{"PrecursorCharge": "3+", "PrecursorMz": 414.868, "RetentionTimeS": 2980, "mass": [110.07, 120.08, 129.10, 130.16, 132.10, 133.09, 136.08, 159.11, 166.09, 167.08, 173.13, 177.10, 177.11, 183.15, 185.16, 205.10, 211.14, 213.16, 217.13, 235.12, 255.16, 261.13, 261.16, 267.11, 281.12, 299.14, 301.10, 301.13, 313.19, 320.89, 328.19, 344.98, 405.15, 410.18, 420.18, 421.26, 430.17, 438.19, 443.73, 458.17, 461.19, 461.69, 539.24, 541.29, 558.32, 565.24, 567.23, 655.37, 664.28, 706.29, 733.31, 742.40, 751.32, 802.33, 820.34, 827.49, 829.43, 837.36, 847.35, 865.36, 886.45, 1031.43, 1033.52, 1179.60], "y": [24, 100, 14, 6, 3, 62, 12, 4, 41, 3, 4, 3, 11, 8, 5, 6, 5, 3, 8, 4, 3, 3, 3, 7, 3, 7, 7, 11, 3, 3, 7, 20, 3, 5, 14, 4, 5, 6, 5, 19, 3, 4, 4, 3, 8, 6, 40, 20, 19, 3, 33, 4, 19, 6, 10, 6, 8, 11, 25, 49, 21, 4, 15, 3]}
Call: HYHEPSNLVF
Confidence: 99%
Other contenders: nothing close
Mods: none
Chemical formula: C58H79N15O16
Calculated mass: 1241.5829 Da
Share of listed intensity explained: 56%
Backbone bonds with an ion: 7 of 9
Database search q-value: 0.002
From protein: Probable ATP-dependent RNA helicase DDX60 (DDX60, Q8IY21)
Protein's organism: Homo sapiens
Stretches of unproven order: H1-Y2, L8-V9
Peak identities:
imm F	120.08
b7	865.36
y1	166.09
b4	567.23
b6-H2O	733.31
b7-H2O	847.35
imm H	110.07
b5	664.28
b6	751.32
b3-H2O	420.18
imm Y	136.08
a7	837.36
b2	301.13
internal PSN	299.14
internal HE	267.11
b3	438.19
internal LV-CO	185.16
internal YHE	430.17
a4	539.24
internal PSN-H2O	281.12
internal LV	213.16
Probable second peptide in the scan: LPFGSSPHRVF/3 at m/z 415.22, with b2 211.14, y3 421.26, y4 558.32, y5 655.37, y6 742.40, y7 829.43, y8 886.45, y9 1033.52

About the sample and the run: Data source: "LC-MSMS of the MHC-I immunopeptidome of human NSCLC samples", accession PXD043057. The sample was obtained from Homo sapiens. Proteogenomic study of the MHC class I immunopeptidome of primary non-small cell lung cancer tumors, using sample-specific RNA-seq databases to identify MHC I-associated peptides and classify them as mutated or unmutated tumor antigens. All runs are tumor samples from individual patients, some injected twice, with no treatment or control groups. Conditions of this sample: material: lung tumor tissue; clinical group: non-small cell lung carcinoma; extract: MHC class I immunoprecipitation (W6/32), eluted peptides. The experiment did not involve protease digestion of the sample. Recorded on orbitrap.